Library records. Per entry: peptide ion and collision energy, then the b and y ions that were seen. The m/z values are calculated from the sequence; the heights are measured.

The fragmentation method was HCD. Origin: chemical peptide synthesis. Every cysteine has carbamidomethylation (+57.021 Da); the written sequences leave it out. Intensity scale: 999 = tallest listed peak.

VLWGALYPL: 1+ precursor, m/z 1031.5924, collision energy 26
	900.498 / 707 [b8]
	803.445 / 999 [b7]
	640.382 / 860 [b6]
	527.298 / 491 [b5]
	392.218 / 291 [y3]
	229.155 / 165 [y2]

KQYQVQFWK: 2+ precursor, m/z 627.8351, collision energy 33
	1126.568 / 392 [y8]
	1108.557 / 131 [b8]
	998.509 / 999 [y7]
	922.478 / 333 [b7]
	835.446 / 275 [y6]
	775.410 / 247 [b6]
	707.388 / 448 [y5]
	647.351 / 277 [b5]
	608.319 / 429 [y4]
	563.788 / 12 [y8^2]
	554.782 / 172 [b8^2]
	548.283 / 149 [b4]
	480.261 / 648 [y3]
	461.743 / 18 [b7^2]
	420.224 / 65 [b3]
	388.208 / 47 [b6^2]
	333.192 / 815 [y2]
	324.179 / 38 [b5^2]
	274.645 / 35 [b4^2]
	257.161 / 244 [b2]
	147.113 / 547 [y1]

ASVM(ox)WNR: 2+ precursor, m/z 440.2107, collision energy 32
	808.377 / 57 [y6]
	721.345 / 212 [y5]
	622.277 / 918 [y4]
	475.241 / 999 [y3]
	361.176 / 77 [y5^2]
	311.642 / 66 [y4^2]
	289.162 / 213 [y2]
	175.119 / 309 [y1]
	159.076 / 194 [b2]

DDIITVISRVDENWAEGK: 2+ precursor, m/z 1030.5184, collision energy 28
	1913.924 / 117 [b17]
	1856.902 / 123 [b16]
	1470.743 / 292 [b13]
	1403.691 / 165 [y12]
	1356.701 / 187 [b12]
	1227.658 / 589 [b11]
	1047.474 / 154 [y9]
	973.005 / 717 [y17^2]
	948.406 / 145 [y8]
	915.491 / 999 [y16^2]
	833.379 / 668 [y7]
	802.407 / 346 [y14^2]
	770.429 / 89 [b7]
	704.336 / 325 [y6]
	590.293 / 192 [y5]
	558.277 / 106 [b5]
	404.214 / 698 [y4]
	344.145 / 626 [b3]
	333.177 / 545 [y3]
	204.134 / 960 [y2]
	147.113 / 116 [y1]

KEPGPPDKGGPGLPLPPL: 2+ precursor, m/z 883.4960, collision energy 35
	1440.785 / 1 [b15]
	1327.700 / 1 [b14]
	1230.648 / 16 [b13]
	1117.564 / 3 [b12]
	1060.542 / 2 [b11]
	963.489 / 7 [b10]
	906.468 / 3 [b9]
	849.446 / 7 [b8]
	819.448 / 36 [y17^2]
	769.422 / 4 [b16^2]
	721.352 / 8 [b7]
	720.896 / 5 [b15^2]
	664.354 / 8 [b14^2]
	615.828 / 11 [b13^2]
	606.325 / 1 [b6]
	536.344 / 5 [y5]
	530.775 / 1 [b11^2]
	509.272 / 4 [b5]
	439.292 / 3 [y4]
	412.219 / 12 [b4]
	355.198 / 20 [b3]
	326.207 / 999 [y3]
	258.145 / 20 [b2]
	229.155 / 483 [y2]
	132.102 / 4 [y1]

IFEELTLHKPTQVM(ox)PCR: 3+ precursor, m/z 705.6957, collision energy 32
	1269.619 / 98 [y10]
	1132.560 / 176 [y9]
	1111.615 / 46 [b9]
	1004.465 / 999 [y8]
	1001.498 / 459 [y16^2]
	927.964 / 638 [y15^2]
	907.412 / 42 [y7]
	863.442 / 272 [y14^2]
	842.442 / 53 [b14^2]
	806.365 / 91 [y6]
	798.921 / 230 [y13^2]
	742.379 / 308 [y12^2]
	733.377 / 49 [b6]
	691.855 / 118 [y11^2]
	678.306 / 90 [y5]
	635.313 / 212 [y10^2]
	632.329 / 43 [b5]
	579.238 / 102 [y4]
	566.784 / 154 [y9^2]
	556.311 / 25 [b9^2]
	519.245 / 147 [b4]
	502.736 / 93 [y8^2]
	432.202 / 266 [y3]
	390.202 / 169 [b3]
	261.160 / 662 [b2]
	175.119 / 133 [y1]

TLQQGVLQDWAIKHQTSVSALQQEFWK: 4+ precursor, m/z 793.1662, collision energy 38
	1688.839 / 79 [y14]
	1551.780 / 101 [y13]
	1423.722 / 136 [y12]
	1322.674 / 141 [y11]
	1235.642 / 99 [y10]
	1136.573 / 444 [y9]
	1094.071 / 106 [y18^2]
	1049.542 / 249 [y8]
	1001.031 / 66 [y17^2]
	983.516 / 64 [b9]
	978.504 / 433 [y7]
	908.971 / 108 [y15^2]
	900.470 / 74 [y23^3]
	881.462 / 84 [y22^3]
	865.420 / 501 [y6]
	844.923 / 133 [y14^2]
	737.362 / 489 [y5]
	627.346 / 147 [b6]
	609.303 / 489 [y4]
	528.278 / 146 [b5]
	480.261 / 709 [y3]
	471.256 / 129 [b4]
	343.198 / 391 [b3]
	333.192 / 999 [y2]
	215.139 / 951 [b2]
	147.113 / 529 [y1]